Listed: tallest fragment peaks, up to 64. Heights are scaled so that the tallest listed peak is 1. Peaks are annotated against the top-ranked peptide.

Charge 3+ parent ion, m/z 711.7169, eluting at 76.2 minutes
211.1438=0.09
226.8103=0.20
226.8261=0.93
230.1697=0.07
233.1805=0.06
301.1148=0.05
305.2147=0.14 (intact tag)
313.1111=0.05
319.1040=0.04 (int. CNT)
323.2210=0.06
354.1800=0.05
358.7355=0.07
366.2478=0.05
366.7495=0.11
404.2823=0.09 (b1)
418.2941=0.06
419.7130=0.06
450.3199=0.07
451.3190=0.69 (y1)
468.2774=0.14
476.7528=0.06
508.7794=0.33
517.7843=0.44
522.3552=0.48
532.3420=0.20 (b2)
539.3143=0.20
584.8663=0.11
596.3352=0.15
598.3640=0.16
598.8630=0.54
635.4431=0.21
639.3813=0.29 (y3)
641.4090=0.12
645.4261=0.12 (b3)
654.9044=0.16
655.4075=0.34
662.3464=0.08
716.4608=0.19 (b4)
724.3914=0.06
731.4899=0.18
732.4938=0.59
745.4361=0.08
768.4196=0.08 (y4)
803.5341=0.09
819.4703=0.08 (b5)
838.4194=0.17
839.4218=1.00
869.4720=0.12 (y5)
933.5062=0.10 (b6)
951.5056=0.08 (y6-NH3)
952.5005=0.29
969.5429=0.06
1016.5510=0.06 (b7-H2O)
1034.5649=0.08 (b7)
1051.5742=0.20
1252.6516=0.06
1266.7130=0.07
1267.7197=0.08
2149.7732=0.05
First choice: [TMTpro]-VQIACNTMVTEGMK[TMTpro]
Match probability: 99%
Alternatives: nothing close
Chemical formula: C78[13C]14H159N19[15N]4O27S3; Monoisotopic mass: 2132.1289 Da; Backbone bonds with an ion: 11 of 13; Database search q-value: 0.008; From protein: NADH dehydrogenase I chain G (nuoG, Q6MIR8); Residues whose order the peaks leave open: M8-V9, G12-M13

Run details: Proteins were subjected to digestion with trypsin. These spectra were measured on Orbitrap Fusion Lumos.